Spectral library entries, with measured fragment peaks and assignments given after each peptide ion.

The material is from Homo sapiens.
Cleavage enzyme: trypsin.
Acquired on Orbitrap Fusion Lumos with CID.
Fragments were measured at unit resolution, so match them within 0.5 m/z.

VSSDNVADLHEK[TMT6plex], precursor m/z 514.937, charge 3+
159.1 2 a2
187.0 8 b2
230.2 1
272.2 1
299.1 1
321.5 1
322.2 1
323.1 1
330.1 1
366.1 4
369.2 4
370.1 3
376.2 3 y1
378.4 22 y4++
379.2 3
380.3 1
389.2 2
398.1 1
415.3 1
429.0 3
433.2 3
435.6 4
436.3 4
441.3 3
443.2 2
447.1 43
453.1 6
469.9 2
471.4 28 y6++
472.3 4
473.3 1
475.8 1
476.8 1
482.1 5
483.3 1
484.4 2
486.0 2
487.1 2
489.1 3
493.8 2
495.0 1
497.2 11
498.6 3
499.3 2
503.2 83 b5
504.4 7
505.2 4
506.3 5
507.2 2
508.2 7
509.2 18 prec-H2O+++
521.0 5 y7++
542.3 1
557.2 1
569.2 4
578.0 10 y8++
578.8 1
585.1 3
586.1 2
588.2 3
597.2 2
602.2 2 b6
603.3 2
635.6 11 y9++
636.5 2
642.3 2
660.3 1
661.3 3
670.2 3
671.1 1
673.4 1
678.7 27 y10++
679.4 100
680.7 2
684.1 2
701.3 2
704.6 8
705.3 2
713.8 6
722.6 48 y11++
723.3 12
727.6 3
728.3 3
758.3 1
788.3 3 b8
789.3 2 b8 iso1
814.4 2
Posterior probability: 0.99

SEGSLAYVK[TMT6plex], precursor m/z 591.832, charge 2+
230.2 4
343.1 4
361.2 6 b4
376.3 91 y1
377.2 7 y1 iso1
392.6 3
428.2 4
429.9 4
433.3 13
438.2 7
439.1 9
456.2 19 b5-H2O
459.1 4
460.0 4
463.1 4
474.2 16 b5
475.4 90 y2
476.4 9 y2 iso1
477.6 5
478.5 5
480.8 5
482.4 5
483.7 8
484.8 5
489.4 6
491.5 4
492.2 7
495.7 7
496.3 5
499.0 4
499.9 5
502.4 5
504.4 6
505.2 6
506.2 9
507.1 4
509.1 15
510.1 9
519.5 4
520.3 19
523.5 10
527.3 38 b6-H2O
528.3 4 b6-H2O iso1
531.0 5
536.7 4
539.3 8
544.5 5
545.3 36 b6
546.2 8 b6 iso1
547.0 7
548.1 7
551.1 5
552.0 5
553.1 4
555.9 6
557.2 6
559.1 7
560.0 13
561.2 24
562.3 12
564.4 4
570.1 14
570.8 4
571.8 4
573.7 16
574.4 22
575.5 22
577.2 9
579.9 6
580.9 5
583.0 42 prec-H2O++
583.8 8
604.4 3
630.5 4
633.5 5
638.4 100 y3
639.3 15 y3 iso1
660.3 5
663.3 16
672.3 6
680.3 4
686.4 10
687.5 4
690.3 25 b7-H2O
691.2 9 b7-H2O iso1
692.4 5
708.4 22 b7
709.4 60 y4
710.5 9 y4 iso1
717.3 3
732.6 4
736.1 4
779.5 6
789.3 19 b8-H2O
805.8 4
807.4 37 b8
808.6 8 b8 iso1
822.6 11 y5
841.5 5
917.5 14
Posterior probability: 0.99

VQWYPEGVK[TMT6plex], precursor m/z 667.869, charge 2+
211.0 2
228.1 8 b2
322.2 3
350.1 4
369.1 1
376.3 20 y1
377.1 2 y1 iso1
379.7 7 y5++
397.2 1
414.2 18 b3
415.2 3 b3 iso1
429.0 1
430.1 2
435.3 2
449.1 1
460.2 2
461.3 5 y6++
463.3 2
470.8 2
473.2 2
475.3 3 y2
478.3 2
489.4 4
490.4 1
527.4 2
531.4 1
532.4 7 y3
533.3 1 y3 iso1
546.4 1
549.3 13 a4
550.4 2
554.2 18 y7++
555.0 3
559.1 2
560.2 5 b4-NH3
561.2 2 b4-NH3 iso1
566.2 2
575.4 1
576.5 1
577.3 38 b4
578.2 6 b4 iso1
583.9 2
588.3 2
595.1 1
601.7 9
614.4 2
618.4 2 y8++
621.6 1
628.4 2
632.5 2
633.9 2
635.0 2
635.9 2
641.1 2
641.9 1
643.4 2 y4-H2O
646.0 2
646.8 2
648.4 1
650.1 6
651.0 3
652.5 19
653.5 1
656.2 3
657.0 2
657.6 2
659.1 7
661.5 3 y4
721.8 2
732.5 2
744.5 4
757.6 2
758.5 100 y5
759.4 21 y5 iso1
760.4 2
765.4 2
770.3 1
773.5 2
800.8 2
801.5 1
803.3 2 b6
804.6 2
814.0 2
827.5 2
828.1 4
836.4 2
846.4 1
847.3 3
860.4 2
901.4 2
921.5 20 y6
922.6 5 y6 iso1
923.9 2
941.5 2 b8-H2O
942.5 1
949.4 2
959.5 12 b8
960.5 4 b8 iso1
1107.7 22 y7
1108.6 6 y7 iso1
Posterior probability: 0.99

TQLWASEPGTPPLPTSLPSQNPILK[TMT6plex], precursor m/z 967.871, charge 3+
376.2 2 y1
489.4 2 y2
563.5 5
688.4 3
699.5 8 y4
700.4 2 y4 iso1
762.6 17 y12++
763.5 2
781.4 2
798.4 7 b7-H2O
799.4 3
813.5 2 y5
816.3 14 b7
817.4 7 b7 iso1
829.0 2
838.3 2
849.3 2
853.7 2
866.5 2
867.8 3
871.0 3
876.1 4
880.1 3
880.9 2
882.1 2
889.8 3
891.5 2
893.4 3
896.6 3
897.5 3
905.2 3
907.3 4
908.1 2
909.2 3
915.2 16
916.3 100 y15++
917.0 22
918.0 4
919.4 3
920.2 3
924.8 2
926.9 4
933.3 4
934.4 3
935.5 2
940.1 2
942.7 2
943.6 6
947.8 3
949.3 2
950.2 3
951.1 2
952.9 4
955.1 3
956.3 5
957.0 2
957.8 4
1012.4 2
1027.7 2
1029.0 3
1034.9 6
1035.6 4
1043.9 59 y18++
1044.7 11
1045.5 3
1053.5 6 b10-H2O
1054.5 3
1071.5 29 b10
1072.5 19 b10 iso1
1073.5 4
1079.9 4
1091.3 2
1101.9 2
1104.5 3
1108.4 4
1109.5 2
1125.7 14 y8
1126.7 7 y8 iso1
1127.6 2
1132.6 3
1133.6 3
1140.7 3
1151.5 3
1152.1 5
1152.7 2
1156.8 2
1165.1 5
1166.3 2
1174.1 8
1175.1 3
1177.5 2
1185.4 2
1187.5 3
1199.9 2
1207.7 2
1257.0 2
1266.7 2
1322.8 7
1378.9 7
1379.7 7
Posterior probability: 0.99

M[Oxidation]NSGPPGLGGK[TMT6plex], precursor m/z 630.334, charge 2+
230.2 8
262.1 18 b2
294.3 5
345.3 5
349.1 8 b3
365.1 6
376.2 15 y1
377.2 7
382.3 7
386.2 5
388.1 8 b4-H2O
393.5 10
399.3 9
406.2 15 b4
418.5 7
427.9 83 y7++
433.3 27 y2
456.2 14 y8++
456.8 5
478.3 7
489.2 7
490.3 100 y3
491.1 13 y3 iso1
495.5 10
500.0 12 y9++
504.3 5
505.6 8
516.0 5
516.9 37
525.2 7
526.3 5
530.4 7
536.4 5
542.2 8
543.4 10
545.4 5
548.3 13
552.5 5
558.7 8
559.4 5
560.9 6
564.8 10
573.2 6
582.5 13
583.9 6
586.3 26 y4-NH3
588.5 6
589.5 17
592.2 5
593.3 7
595.0 6
596.1 9
597.1 9
598.3 65
598.9 27
600.2 11 b6
603.5 19 y4
604.3 13
608.9 25
612.5 62
613.4 31
614.6 6
615.6 15
616.5 12
619.1 7
621.6 67 prec-H2O++
657.4 8
658.4 6
660.4 8 y5
716.5 6
717.4 15
718.5 6
752.3 15 b8-H2O
753.2 16 b8-NH3
757.4 37 y6
758.4 11 y6 iso1
765.5 13
770.3 27 b8
771.1 7
803.5 5
810.2 5
827.3 6 b9
830.4 7
831.2 5
842.7 5
854.6 54 y7
855.5 12 y7 iso1
856.3 7
865.7 6
867.4 21 b10-NH3
868.3 13 b10-NH3 iso1
884.4 10 b10
911.6 46 y8
912.6 12 y8 iso1
915.4 7
919.6 5
966.6 6
998.6 21 y9
1065.5 5
1122.6 5
Posterior probability: 0.99